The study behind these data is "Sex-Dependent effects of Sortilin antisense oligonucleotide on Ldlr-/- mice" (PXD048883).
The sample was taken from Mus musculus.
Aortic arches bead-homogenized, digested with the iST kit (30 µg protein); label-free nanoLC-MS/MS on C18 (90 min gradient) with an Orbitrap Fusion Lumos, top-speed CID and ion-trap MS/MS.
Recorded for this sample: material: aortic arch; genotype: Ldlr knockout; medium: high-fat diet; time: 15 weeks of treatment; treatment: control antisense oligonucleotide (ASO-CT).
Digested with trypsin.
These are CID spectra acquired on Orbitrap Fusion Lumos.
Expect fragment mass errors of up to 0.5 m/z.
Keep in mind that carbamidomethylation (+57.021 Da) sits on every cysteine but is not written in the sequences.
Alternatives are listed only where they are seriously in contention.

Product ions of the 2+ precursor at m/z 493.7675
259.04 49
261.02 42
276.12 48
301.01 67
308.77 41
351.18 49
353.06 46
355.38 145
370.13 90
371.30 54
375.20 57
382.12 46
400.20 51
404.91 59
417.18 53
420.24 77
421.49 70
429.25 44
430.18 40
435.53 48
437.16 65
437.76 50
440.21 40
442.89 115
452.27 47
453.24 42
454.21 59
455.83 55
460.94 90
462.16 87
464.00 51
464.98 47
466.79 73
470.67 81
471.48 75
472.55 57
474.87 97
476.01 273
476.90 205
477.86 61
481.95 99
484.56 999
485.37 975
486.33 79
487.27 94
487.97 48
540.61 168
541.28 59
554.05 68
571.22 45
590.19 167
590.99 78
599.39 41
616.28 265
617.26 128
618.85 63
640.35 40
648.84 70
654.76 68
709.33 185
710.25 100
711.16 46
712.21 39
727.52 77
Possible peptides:
1) QGGQLQVEK | probable
Molecular formula: C41H71N13O15
Calculated monoisotopic mass: 985.5193 Da
Explained intensity: 22%
Bonds covered: 3 of 8
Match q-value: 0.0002
Source protein: FYVE and coiled-coil domain-containing protein 1 (Fyco1, Q8VDC1)
Residues: 270-278
Taxon: Mus musculus
Neutral mass: 985.520 Da
Residues the ladder does not order: Q1-Q4, L5-Q6, E8-K9
Peak assignments: 276.12: y2; 375.20: y3; 484.56: parent-H2O(2+); 616.28: y5; 617.26: y5 iso1